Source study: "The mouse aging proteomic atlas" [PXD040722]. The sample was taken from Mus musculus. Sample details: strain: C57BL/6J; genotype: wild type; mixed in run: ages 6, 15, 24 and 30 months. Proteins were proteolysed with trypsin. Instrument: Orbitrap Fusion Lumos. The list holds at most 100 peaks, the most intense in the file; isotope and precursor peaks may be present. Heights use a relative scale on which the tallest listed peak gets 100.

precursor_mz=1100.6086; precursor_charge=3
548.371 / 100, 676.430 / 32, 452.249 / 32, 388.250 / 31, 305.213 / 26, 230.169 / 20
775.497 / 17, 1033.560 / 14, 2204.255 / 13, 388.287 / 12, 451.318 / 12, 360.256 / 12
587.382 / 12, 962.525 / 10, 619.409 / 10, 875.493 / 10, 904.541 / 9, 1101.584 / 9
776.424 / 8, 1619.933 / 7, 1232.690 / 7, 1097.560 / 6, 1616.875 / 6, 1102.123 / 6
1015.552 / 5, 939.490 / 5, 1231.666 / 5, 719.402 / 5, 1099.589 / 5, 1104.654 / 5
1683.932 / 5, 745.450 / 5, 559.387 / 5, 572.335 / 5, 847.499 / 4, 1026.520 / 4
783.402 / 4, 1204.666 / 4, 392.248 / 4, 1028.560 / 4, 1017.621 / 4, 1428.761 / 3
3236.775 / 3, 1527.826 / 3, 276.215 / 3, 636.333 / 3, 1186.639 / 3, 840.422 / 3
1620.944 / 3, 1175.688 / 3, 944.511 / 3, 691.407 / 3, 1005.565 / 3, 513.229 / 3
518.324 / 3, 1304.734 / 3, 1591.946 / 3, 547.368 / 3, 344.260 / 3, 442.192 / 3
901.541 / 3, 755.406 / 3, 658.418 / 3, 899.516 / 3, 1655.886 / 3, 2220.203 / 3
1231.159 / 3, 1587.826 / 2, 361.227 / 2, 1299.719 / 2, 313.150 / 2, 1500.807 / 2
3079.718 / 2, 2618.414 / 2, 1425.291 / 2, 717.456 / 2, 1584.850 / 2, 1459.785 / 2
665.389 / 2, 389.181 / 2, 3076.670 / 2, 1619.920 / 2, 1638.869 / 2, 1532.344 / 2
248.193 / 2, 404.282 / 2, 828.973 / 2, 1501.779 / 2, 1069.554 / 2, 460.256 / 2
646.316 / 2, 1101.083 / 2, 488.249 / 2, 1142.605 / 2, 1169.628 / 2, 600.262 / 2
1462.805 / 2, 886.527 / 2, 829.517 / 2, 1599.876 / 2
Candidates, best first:
- (tmtpro)-M(ox)PSFGVSAPGK(tmtpro)PSQEASLEVGAPK(tmtpro)	0.99
Modified residues: a TMTpro tag on the N-terminus, oxidation on M1, a TMTpro tag on K11 and a TMTpro tag on K24
Chemical formula: C128[13C]21H242N30[15N]6O44S
Calculated mass: 3298.8053 Da
Explained intensity: 65%
Source protein: AHNAK nucleoprotein 2 (Ahnak2, A0A7N9VR94)
Residues: 1711-1734
Fragment matches: 451.32 is y1; 548.37 is y2; 619.41 is y3; 676.43 is y4; 775.50 is y5; 388.25 is y5²⁺; 904.54 is y6; 1017.62 is y7; 1104.65 is y8; 1175.69 is y9; 1304.73 is y10; 1616.88 is y13; 452.25 is b1; 636.33 is b3; 783.40 is b4; 840.42 is b5; 939.49 is b6; 1026.52 is b7; 1097.56 is b8; 1683.93 is b11; 658.42 is y4-H2O; 886.53 is y6-H2O; 572.34 is b3-CH4SO; 719.40 is b4-CH4SO; 776.42 is b5-CH4SO; 875.49 is b6-CH4SO; 962.53 is b7-CH4SO; 1033.56 is b8-CH4SO; 1619.93 is b11-CH4SO; 755.41 is a4; 313.15 is internal-PSQ; 389.18 is internal-PSFG; 442.19 is internal-PSQE; 488.25 is internal-PSFGV; 513.23 is internal-PSQEA; 587.38 is internal-PGK(tmtpro); 600.26 is internal-PSQEAS; 745.45 is internal-K(tmtpro)PSQ; 305.21 is intact tag; 1620.94 is b11-CH4SO iso1